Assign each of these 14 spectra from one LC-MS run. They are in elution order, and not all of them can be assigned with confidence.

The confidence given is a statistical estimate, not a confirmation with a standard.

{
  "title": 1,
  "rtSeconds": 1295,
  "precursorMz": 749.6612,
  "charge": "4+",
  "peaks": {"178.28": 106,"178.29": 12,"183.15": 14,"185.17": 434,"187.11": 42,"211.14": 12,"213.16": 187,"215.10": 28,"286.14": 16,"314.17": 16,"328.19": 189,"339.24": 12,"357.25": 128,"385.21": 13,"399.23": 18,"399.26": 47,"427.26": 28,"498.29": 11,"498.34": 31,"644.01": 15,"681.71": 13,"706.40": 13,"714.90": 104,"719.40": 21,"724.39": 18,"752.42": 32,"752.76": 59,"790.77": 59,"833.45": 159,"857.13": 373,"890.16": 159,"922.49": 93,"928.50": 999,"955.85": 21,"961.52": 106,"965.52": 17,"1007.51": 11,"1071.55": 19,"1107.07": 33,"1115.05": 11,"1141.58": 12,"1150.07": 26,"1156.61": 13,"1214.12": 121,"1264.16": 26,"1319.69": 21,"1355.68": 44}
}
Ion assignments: y25+++ = 928.50, a2 = 185.17, y23+++ = 857.13, b3 = 328.19, b2 = 213.16, y22+++ = 833.45, y24+++ = 890.16, y3 = 357.25, y26+++ = 961.52, y13++ = 714.90, y20+++ isotope = 752.76, y21+++ = 790.77, a4 = 399.26, internal VD-CO = 187.11, y20+++ = 752.42, y9++ = 498.34, internal VD = 215.10, b4 = 427.26, y19+++ = 719.40, y17++ = 965.52, internal DVA = 286.14, internal VDV = 314.17, y17+++ = 644.01, internal PL-CO = 183.15, y18+++ = 681.71, internal VDVA = 385.21, y13-NH3++ = 706.40, internal PL = 211.14, y3-H2O = 339.24, b5 = 498.29
Peptide candidates:
1. LVDVAQDVIIRETDC(+57.02)GTDRGILAKPLK (confident)
Mods: carbamidomethylation on C15; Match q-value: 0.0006

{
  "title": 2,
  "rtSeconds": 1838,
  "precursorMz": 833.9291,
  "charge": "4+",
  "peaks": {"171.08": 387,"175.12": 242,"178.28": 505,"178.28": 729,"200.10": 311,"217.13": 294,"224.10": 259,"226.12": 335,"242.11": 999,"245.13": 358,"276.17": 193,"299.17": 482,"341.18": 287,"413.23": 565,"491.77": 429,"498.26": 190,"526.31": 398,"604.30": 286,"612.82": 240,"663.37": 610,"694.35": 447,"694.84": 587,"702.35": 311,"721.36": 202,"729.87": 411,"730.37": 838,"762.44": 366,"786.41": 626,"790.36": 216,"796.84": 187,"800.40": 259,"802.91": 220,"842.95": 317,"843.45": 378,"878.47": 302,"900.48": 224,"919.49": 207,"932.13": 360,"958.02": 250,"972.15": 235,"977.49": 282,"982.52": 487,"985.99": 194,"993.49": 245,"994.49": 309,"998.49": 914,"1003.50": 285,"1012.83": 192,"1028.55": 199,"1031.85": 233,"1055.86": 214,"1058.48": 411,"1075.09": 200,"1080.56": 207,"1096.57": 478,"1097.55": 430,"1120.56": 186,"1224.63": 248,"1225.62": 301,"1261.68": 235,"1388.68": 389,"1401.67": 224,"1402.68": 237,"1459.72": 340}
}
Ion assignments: y13++ = 786.41, y5 = 663.37, y3 = 413.23, y8 = 982.52, internal GAIG = 299.17, y9 = 1096.57, y11++ = 694.35, y8++ = 491.77, y12++ = 729.87, y4 = 526.31, y14++ isotope = 843.45, y6 = 762.44, y14++ = 842.95, y15++ = 878.47, y10 isotope = 1225.62, y10-NH3++ = 604.30, y10 = 1224.63, y1 = 175.12, y10++ = 612.82, y12-NH3++ = 721.36, y2 = 276.17
Peptide candidates:
1. KGAIGEGMVFKDTNEALLAYQNGYVHLHTR (tentative)
2. KGAIGEGMVFKDTNEALIAYQNGYVHLHTR (tentative)
The I/L forms fit the peaks equally well.

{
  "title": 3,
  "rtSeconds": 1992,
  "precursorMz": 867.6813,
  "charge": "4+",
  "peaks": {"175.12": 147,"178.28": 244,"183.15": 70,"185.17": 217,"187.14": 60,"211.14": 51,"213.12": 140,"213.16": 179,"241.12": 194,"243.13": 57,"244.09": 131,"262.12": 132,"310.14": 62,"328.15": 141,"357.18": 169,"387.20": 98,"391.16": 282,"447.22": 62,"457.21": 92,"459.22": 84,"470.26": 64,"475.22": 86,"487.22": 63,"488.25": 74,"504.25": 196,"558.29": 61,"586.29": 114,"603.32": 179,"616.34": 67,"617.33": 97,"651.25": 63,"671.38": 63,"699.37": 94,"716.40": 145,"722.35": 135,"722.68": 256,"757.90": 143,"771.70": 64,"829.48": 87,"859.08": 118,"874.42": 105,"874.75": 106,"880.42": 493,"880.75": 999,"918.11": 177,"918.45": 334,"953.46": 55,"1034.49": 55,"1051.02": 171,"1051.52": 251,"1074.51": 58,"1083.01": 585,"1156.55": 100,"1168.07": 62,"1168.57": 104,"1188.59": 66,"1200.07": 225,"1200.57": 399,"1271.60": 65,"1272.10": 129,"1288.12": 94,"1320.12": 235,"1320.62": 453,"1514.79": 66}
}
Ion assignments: y18++ = 1083.01, y20++ isotope = 1200.57, internal FNE = 391.16, y18+++ isotope = 722.68, y18-CH4SO++ isotope = 1051.52, y20++ = 1200.07, internal IFNE = 504.25, y18-CH4SO++ = 1051.02, internal NEI = 357.18, y1 = 175.12, y13++ = 757.90, internal EPT = 328.15, y18+++ = 722.35, y10-NH3++ = 586.29, y7 = 874.42, y20-CH4SO++ isotope = 1168.57, y19++ = 1156.55, y3 = 387.20, b5 = 617.33, y4 = 488.25, y5 = 616.34, y10 = 1188.59, y13 = 1514.79, internal NEIL = 470.26, internal PYM(+15.99)NE = 651.25, internal EPT-H2O = 310.14, y20-CH4SO++ = 1168.07, y18-NH3++ = 1074.51, y17++ = 1034.49
Peptide candidates:
1. LIFNEILPESFPYM(+15.99)NEPTKSNIEEKTPDR (fairly confident)
Mods: oxidation on M14; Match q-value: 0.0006

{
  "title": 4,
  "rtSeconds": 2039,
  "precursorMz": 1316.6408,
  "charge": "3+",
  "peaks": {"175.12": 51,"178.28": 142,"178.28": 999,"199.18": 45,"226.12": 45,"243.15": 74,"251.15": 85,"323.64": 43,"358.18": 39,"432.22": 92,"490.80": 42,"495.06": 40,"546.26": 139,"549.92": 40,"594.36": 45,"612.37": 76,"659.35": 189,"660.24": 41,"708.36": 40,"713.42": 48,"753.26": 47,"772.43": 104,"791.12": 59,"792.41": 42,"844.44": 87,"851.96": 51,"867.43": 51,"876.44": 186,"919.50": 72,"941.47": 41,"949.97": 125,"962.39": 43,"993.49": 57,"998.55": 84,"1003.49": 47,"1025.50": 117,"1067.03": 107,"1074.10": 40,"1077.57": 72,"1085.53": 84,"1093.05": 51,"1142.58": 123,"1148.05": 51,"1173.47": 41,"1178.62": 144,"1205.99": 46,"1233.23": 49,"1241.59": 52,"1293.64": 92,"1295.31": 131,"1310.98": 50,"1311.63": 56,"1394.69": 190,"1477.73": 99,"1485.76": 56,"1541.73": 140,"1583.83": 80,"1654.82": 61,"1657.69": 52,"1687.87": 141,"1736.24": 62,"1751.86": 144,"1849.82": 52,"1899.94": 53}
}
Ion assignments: y13 = 1394.69, y6 = 659.35, y16++ = 876.44, y16 = 1751.86, y11 = 1178.62, y16-CH4SO = 1687.87, y14 = 1541.73, y5 = 546.26, precursor-CH4SO+++ = 1295.31, y17++ = 949.97, b18++ = 1025.50, y7 = 772.43, y14-CH4SO = 1477.73, y12 = 1293.64, y4 = 432.22, y16-CH4SO++ = 844.44, b14 = 1583.83, y10 = 1077.57, y8 = 919.50, y15 = 1654.82, y16-H2O++ = 867.43, y1 = 175.12, precursor-NH3+++ = 1310.98, a2 = 199.18, b14++ = 792.41, internal PIM(+15.99) = 358.18
Peptide candidates:
1. LINKETGEVKDQEVFM(+15.99)GDFPIM(+15.99)TDTGTFIINGAER (fairly confident)
Mods: oxidation on M16 and oxidation on M22; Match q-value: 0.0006

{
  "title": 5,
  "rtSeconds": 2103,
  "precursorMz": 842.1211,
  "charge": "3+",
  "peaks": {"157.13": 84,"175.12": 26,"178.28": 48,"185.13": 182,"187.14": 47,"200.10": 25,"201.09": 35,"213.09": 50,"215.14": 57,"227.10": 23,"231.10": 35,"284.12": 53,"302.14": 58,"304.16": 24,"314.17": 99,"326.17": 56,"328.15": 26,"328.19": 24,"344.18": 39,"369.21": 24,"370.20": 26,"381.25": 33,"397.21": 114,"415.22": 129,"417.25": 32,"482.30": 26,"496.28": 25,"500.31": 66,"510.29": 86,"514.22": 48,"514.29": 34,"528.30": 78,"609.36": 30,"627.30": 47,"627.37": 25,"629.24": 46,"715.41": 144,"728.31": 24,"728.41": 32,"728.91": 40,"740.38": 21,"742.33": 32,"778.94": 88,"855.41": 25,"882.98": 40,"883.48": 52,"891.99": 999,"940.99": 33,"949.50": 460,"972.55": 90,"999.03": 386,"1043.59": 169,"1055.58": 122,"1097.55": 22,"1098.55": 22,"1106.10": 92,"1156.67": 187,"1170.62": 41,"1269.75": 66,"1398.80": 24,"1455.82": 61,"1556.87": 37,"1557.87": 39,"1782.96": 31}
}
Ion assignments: y17++ = 891.99, y18++ = 949.50, y19++ = 999.03, y11 = 1156.67, b2 = 185.13, y10 = 1043.59, b4 = 415.22, y20++ = 1055.58, b4-H2O = 397.21, b3 = 314.17, y21++ = 1106.10, y9 = 972.55, y15++ = 778.94, b5-H2O = 510.29, a2 = 157.13, b5 = 528.30, a5 = 500.31, y12 = 1269.75, y14 = 1455.82, internal AET = 302.14, internal TL = 215.14, internal ETL-H2O = 326.17, internal AET-H2O = 284.12, y17-NH3++ = 883.48, internal DP = 213.09, internal PETGE = 514.22, internal TL-CO = 187.14, internal PETGEI = 627.30, y22++ = 1170.62, y17-H2O++ = 882.98, y14++ isotope = 728.91, internal ETL = 344.18, y15 isotope = 1557.87, y15 = 1556.87, internal ET = 231.10, internal AE = 201.09, y18-NH3++ = 940.99, y14++ = 728.41, y17 = 1782.96, b6-H2O = 609.36, internal PET = 328.15, y1 = 175.12, b6 = 627.37, y13 = 1398.80, internal LVD = 328.19, internal PE = 227.10
Peptide candidates:
1. LAETLVDPETGEILAAEGTILGRR (fairly confident)
Mods: none; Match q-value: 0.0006

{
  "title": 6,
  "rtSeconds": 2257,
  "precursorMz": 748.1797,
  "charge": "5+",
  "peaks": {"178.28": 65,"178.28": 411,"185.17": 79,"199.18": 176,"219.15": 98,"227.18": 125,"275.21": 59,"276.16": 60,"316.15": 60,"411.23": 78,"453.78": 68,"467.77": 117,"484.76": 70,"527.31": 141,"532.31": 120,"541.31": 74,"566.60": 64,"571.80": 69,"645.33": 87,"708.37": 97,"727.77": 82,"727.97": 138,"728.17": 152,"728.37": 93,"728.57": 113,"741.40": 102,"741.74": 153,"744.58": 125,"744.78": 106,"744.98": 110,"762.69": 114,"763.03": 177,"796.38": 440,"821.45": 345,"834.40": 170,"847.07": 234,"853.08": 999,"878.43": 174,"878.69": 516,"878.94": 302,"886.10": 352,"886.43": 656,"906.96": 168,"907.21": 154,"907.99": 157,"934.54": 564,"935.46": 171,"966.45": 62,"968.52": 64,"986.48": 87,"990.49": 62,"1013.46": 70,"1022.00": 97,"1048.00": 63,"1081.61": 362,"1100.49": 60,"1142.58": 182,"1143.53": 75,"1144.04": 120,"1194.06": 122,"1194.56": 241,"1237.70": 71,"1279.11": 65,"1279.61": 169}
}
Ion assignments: y22+++ = 853.08, y23+++ isotope = 886.43, b8 = 934.54, y20+++ = 796.38, b9 = 1081.61, y23+++ = 886.10, b7 = 821.45, y20++ isotope = 1194.56, y19+++ isotope = 763.03, a2 = 199.18, y22++ isotope = 1279.61, b2 = 227.18, precursor-H2O^5 = 744.58, y20++ = 1194.06, y4 = 532.31, y19++ isotope = 1144.04, b8++ = 467.77, y19+++ = 762.69, precursor-NH3^5 isotope = 744.98, precursor-NH3^5 = 744.78, b7++ = 411.23, y19++ = 1143.53, b9++ = 541.31, b11 = 1237.70, y22++ = 1279.11, y2 = 276.16
Peptide candidates:
1. ILTEHLNIFVGLTDEAQHAEIMVEKEEDQKEK (fairly confident)
Mods: none; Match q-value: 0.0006

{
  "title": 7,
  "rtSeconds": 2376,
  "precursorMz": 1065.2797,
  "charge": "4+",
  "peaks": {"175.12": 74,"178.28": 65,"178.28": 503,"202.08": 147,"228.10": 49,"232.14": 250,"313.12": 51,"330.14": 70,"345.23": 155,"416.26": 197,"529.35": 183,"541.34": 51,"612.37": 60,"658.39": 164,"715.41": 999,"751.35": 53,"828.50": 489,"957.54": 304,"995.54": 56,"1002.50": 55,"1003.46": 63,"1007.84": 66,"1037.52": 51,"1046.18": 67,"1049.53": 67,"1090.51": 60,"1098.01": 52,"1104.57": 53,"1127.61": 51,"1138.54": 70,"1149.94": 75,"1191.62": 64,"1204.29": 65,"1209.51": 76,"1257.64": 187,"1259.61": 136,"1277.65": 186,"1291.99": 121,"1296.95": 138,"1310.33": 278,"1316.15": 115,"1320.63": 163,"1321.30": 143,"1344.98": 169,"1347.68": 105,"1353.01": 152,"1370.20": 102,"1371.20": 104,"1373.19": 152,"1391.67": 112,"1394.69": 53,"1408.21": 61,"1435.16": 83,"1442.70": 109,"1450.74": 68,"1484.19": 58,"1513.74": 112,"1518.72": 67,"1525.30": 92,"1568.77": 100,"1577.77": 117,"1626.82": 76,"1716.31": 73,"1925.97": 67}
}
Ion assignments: y7 = 715.41, y8 = 828.50, y9 = 957.54, y37+++ = 1310.33, y2 = 232.14, y4 = 416.26, y35+++ = 1257.64, y5 = 529.35, y6 = 658.39, y3 = 345.23, b2 = 202.08, b10 = 1209.51, y33+++ = 1149.94, y1 = 175.12, b3 = 330.14, b13 = 1518.72, y34+++ = 1204.29, b13-NH3++ = 751.35, y22++ = 1127.61, b3-NH3 = 313.12
Peptide candidates:
1. SNQGTC(+57.02)YNQRPIVSVGNEVVKGEILADGPSMELGELALGR (fairly confident)
Mods: carbamidomethylation on C6; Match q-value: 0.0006

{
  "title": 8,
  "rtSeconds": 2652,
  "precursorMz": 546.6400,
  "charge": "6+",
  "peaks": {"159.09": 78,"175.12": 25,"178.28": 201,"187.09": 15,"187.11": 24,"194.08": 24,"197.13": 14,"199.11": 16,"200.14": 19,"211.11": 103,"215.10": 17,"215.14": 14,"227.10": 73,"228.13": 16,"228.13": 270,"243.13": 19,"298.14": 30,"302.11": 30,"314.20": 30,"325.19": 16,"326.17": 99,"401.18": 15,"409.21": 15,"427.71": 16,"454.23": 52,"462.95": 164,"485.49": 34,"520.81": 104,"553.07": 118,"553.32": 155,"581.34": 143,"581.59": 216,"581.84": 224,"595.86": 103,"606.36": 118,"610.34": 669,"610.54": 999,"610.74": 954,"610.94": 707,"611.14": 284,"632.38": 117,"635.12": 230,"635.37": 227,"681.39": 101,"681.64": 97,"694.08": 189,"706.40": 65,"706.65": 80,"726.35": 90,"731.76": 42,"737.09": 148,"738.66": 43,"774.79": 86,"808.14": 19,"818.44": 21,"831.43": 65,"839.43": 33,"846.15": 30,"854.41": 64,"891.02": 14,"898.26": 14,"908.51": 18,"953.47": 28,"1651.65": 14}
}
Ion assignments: b2 = 228.13, y18+++ = 694.08, y12+++ = 462.95, y19+++ = 737.09, b2-NH3 = 211.11, y10++ = 595.86, y20+++ = 774.79, Imm-W = 159.09, b7 = 854.41, b4 = 454.23, y22+++ = 846.15, b8 = 953.47, y1 = 175.12, a2 = 200.14, b3 = 325.19, y15++ = 891.02
Peptide candidates:
1. VQPEVWDVLESVIKEHPVLLNRAPTLHR (fairly confident)
Mods: none; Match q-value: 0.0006

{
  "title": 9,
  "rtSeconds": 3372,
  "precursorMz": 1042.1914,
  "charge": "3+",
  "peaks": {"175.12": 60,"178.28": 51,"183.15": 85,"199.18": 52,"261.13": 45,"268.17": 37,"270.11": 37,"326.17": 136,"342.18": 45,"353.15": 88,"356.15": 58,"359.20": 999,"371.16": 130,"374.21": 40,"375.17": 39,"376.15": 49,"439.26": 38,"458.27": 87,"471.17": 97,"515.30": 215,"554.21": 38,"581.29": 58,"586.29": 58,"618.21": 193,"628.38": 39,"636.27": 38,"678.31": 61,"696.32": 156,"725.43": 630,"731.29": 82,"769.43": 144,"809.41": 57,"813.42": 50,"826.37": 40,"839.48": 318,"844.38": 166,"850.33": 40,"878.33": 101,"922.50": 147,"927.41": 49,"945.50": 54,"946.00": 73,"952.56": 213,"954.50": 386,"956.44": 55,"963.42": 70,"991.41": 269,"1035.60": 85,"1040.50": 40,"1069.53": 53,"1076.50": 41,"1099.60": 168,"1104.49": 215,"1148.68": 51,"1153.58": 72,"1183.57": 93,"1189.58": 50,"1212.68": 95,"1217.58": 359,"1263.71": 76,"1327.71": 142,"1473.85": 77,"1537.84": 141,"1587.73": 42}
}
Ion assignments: y3 = 359.20, y7 = 725.43, y18++ = 954.50, b10 = 1217.58, y8 = 839.48, y5 = 515.30, b9 = 1104.49, y9 = 952.56, internal PEEDM(+15.99) = 618.21, y10 = 1099.60, b7 = 844.38, y18-CH4SO++ = 922.50, y14++ = 769.43, y12 = 1327.71, y14 = 1537.84, internal LPD = 326.17, internal PDGT = 371.16, internal PEED = 471.17, y11 = 1212.68, y4 = 458.27, y10-CH4SO = 1035.60, y14-CH4SO = 1473.85, y12-CH4SO = 1263.71, y18-NH3++ = 946.00, b10-CH4SO = 1153.58, y1 = 175.12, internal PDGTPI = 581.29, internal PEE = 356.15, internal PYLPD = 586.29, y18-H2O++ = 945.50, a2 = 199.18, y11-CH4SO = 1148.68, a10 = 1189.58, internal DIM(+15.99) = 376.15, internal IM(+15.99) = 261.13, y3-NH3 = 342.18, b14 = 1587.73, a9 = 1076.50, b9-CH4SO = 1040.50, internal PYL = 374.21, b7-H2O = 826.37, internal M(+15.99)LN = 375.17, y6 = 628.38, internal PIDI = 439.26, internal PLG = 268.17, internal PDG = 270.11
Peptide candidates:
1. ILPEEDM(+15.99)PYLPDGTPIDIM(+15.99)LNPLGVPSR (confident)
Mods: oxidation on M7 and oxidation on M19; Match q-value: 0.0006

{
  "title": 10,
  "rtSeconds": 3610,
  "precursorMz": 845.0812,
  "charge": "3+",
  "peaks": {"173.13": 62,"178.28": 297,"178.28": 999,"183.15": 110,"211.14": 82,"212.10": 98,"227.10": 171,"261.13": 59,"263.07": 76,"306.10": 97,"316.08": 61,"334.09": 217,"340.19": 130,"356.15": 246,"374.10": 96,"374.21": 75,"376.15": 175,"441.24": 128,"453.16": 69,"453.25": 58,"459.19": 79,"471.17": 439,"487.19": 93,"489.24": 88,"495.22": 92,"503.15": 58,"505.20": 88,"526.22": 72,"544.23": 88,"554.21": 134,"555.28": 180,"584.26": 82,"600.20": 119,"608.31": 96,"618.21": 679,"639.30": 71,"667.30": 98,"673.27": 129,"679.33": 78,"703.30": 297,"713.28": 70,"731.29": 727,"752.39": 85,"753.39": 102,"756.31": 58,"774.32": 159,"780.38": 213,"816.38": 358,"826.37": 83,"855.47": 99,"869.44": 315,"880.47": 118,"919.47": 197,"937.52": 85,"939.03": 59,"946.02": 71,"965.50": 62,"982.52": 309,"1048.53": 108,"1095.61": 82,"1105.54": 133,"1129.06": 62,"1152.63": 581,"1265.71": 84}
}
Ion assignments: no assignments
Peptide candidates: no reliable match

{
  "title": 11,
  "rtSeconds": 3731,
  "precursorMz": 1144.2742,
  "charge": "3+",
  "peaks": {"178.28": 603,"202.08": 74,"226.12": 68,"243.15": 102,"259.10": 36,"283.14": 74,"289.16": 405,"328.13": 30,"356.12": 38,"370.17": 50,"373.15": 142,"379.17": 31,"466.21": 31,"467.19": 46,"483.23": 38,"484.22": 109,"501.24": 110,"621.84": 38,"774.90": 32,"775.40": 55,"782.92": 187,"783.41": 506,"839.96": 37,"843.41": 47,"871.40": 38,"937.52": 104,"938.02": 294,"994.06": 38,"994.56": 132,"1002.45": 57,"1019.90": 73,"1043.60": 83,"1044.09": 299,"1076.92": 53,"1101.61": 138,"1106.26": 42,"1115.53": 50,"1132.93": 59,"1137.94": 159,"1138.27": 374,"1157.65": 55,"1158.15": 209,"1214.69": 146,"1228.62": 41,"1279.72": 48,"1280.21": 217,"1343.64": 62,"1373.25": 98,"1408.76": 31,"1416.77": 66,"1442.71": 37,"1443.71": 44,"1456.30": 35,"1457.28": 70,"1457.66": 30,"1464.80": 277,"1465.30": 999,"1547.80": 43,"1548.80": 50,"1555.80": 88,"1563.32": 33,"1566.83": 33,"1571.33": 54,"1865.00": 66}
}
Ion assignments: y3 = 289.16, precursor-H2O+++ = 1138.27, b4 = 373.15, b5 = 501.24, b5-NH3 = 484.22, b14 = 1555.80, b2 = 202.08, y26-NH3++ = 1457.28, b12 = 1343.64, b9 = 1002.45, b10 = 1115.53, a8 = 843.41, b13 isotope = 1443.71, y30+++ = 1106.26, b11 = 1228.62, b8 = 871.40, b5-H2O = 483.23, b4-NH3 = 356.12, b13 = 1442.71, b3 = 259.10, b28-NH3++ = 1563.32, y25-NH3++ = 1408.76
Peptide candidates:
1. NSGNKPSWMILDVLPIIPPEIRPM(+15.99)AQLDGGR (fairly confident)
Mods: oxidation on M24; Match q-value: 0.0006

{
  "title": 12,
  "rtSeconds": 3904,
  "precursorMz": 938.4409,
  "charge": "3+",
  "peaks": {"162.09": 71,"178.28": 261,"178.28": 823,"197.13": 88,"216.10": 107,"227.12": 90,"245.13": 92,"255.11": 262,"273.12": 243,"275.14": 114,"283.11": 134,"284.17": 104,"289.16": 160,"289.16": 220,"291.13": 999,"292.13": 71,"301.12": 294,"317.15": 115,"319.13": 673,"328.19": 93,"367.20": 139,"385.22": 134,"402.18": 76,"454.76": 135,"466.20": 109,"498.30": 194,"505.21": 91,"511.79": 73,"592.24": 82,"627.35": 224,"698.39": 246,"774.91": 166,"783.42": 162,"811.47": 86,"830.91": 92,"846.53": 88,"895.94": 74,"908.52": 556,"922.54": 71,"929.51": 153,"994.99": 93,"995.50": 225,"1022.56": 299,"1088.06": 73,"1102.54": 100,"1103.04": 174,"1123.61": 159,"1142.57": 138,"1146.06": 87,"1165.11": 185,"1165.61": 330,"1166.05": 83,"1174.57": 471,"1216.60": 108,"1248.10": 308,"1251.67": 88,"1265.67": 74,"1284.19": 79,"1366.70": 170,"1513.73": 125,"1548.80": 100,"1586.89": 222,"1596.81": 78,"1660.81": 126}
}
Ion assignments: y8 = 908.52, y9 = 1022.56, y6 = 698.39, y5 = 627.35, y4 = 498.30, y8++ = 454.76, y3 = 385.22, y2 = 284.17, y7 = 811.47, y9++ = 511.79
Peptide candidates:
1. EFFESSQLSQFM(+15.99)DQANPLAELTHK (fairly confident)
Mods: oxidation on M12; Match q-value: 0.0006

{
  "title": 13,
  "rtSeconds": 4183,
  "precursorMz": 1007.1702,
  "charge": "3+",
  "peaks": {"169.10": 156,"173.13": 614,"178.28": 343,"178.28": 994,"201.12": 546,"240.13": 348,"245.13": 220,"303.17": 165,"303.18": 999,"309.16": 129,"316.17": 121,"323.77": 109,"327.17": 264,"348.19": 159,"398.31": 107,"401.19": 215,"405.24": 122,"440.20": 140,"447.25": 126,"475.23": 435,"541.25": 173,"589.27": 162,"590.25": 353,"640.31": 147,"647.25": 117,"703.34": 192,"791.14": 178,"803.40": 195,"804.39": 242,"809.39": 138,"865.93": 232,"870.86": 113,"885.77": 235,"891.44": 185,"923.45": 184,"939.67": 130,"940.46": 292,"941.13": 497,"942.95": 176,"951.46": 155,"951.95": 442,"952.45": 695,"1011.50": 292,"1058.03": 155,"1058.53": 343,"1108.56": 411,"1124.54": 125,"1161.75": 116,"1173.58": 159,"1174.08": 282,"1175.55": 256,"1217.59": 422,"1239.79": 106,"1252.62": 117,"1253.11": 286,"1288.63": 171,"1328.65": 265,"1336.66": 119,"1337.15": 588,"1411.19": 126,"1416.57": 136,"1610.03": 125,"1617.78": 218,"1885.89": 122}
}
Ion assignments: y2 = 303.18, a2 = 173.13, b2 = 201.12, y4 = 475.23, internal PAA = 240.13, y8 = 940.46, y9 = 1011.50, y21++ isotope = 1174.08, internal PAAS = 327.17, y7 = 803.40, y25+++ = 891.44, y17-NH3++ = 942.95, y5 = 589.27, y21++ = 1173.58, b3 = 348.19, y17++ = 951.46, internal FPA = 316.17, y25++ = 1336.66, y23++ = 1252.62
Peptide candidates:
1. SIFPAASMTVLGDINQSIYAHTINGDQR (fairly confident)
Mods: none; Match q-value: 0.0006

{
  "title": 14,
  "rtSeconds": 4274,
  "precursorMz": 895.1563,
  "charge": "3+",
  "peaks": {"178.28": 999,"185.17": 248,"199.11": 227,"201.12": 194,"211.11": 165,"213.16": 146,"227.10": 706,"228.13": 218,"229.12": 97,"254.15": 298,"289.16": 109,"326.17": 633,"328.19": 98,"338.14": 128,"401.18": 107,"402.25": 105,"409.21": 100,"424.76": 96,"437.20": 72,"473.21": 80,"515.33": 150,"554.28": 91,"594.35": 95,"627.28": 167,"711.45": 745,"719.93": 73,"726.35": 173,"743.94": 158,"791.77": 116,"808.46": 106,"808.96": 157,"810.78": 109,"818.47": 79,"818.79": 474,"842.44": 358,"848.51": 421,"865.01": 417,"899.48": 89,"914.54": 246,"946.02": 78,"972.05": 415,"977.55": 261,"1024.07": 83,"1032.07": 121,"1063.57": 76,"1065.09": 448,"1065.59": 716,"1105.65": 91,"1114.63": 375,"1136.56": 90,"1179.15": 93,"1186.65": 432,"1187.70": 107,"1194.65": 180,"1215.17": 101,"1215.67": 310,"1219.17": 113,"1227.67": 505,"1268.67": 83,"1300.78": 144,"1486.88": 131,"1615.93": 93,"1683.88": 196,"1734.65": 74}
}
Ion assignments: y6 = 711.45, y7 = 848.51, y8 = 977.55, b2 = 228.13, b2-NH3 = 211.11, y4 = 515.33, y2 = 289.16, y3 = 402.25, y7++ = 424.76, b4-NH3 = 437.20
Peptide candidates:
1. VQPEIWDVLEEVIREHPVLLNR (fairly confident)
Mods: none; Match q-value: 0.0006

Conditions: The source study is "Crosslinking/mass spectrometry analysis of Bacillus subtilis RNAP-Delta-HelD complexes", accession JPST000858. Sample details: organism: Bacillus subtilis; material: purified RNA polymerase complex; genotype: RNAP from helD and rpoE (delta) deletion strain; treatment: delta and HelD added; extract: SEC-enriched crosslinked peptides; fraction: SEC fraction 5. Proteolysis: trypsin. Data were collected on Orbitrap Fusion Lumos.